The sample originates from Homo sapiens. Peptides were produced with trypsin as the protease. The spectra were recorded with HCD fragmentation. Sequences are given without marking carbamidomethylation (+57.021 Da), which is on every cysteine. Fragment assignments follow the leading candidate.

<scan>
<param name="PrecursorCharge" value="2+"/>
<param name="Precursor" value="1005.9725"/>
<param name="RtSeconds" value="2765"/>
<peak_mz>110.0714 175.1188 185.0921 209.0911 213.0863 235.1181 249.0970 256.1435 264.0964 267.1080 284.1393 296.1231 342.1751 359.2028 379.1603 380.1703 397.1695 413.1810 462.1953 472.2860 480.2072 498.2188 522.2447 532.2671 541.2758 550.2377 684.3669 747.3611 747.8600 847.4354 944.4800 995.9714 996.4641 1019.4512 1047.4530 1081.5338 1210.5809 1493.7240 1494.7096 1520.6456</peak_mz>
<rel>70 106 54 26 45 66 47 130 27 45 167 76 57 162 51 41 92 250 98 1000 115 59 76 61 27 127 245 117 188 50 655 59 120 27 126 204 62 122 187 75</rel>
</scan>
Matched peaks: 175.1188 [y1 +R] | 359.2028 [y3 +PS] | 472.2860 [y4 +L] | 684.3669 [y6 +PD] | 847.4354 [y7 +Y] | 944.4800 [y8 +P] | 1081.5338 [y9 +H] | 541.2758 [y9++] | 1210.5809 [y10 +E] | 1493.7240 [y12 +PW] | 747.3611 [y12++] | 342.1751 [y3-NH3] | 532.2671 [y9-H2O++] | 185.0921 [int PS] | 213.0863 [int PD] | 235.1181 [int HP] | 249.0970 [int EH-H2O] | 256.1435 [int PW-CO] | 267.1080 [int EH] | 284.1393 [int PW] | 413.1810 [int PWE] | 550.2377 [int PWEH] | 110.0714 [H immonium] | 747.8600 [y12++ isotope]
Proposed peptide: VTN[Deamidated]TTPWEHPYPDLPSR 0.85
Modifications: deamidation on N3
Chemical formula: C91H131N23O29
Mass error: -8.9 ppm
Bond coverage: 9 of 16
Observed mass: 2009.930 Da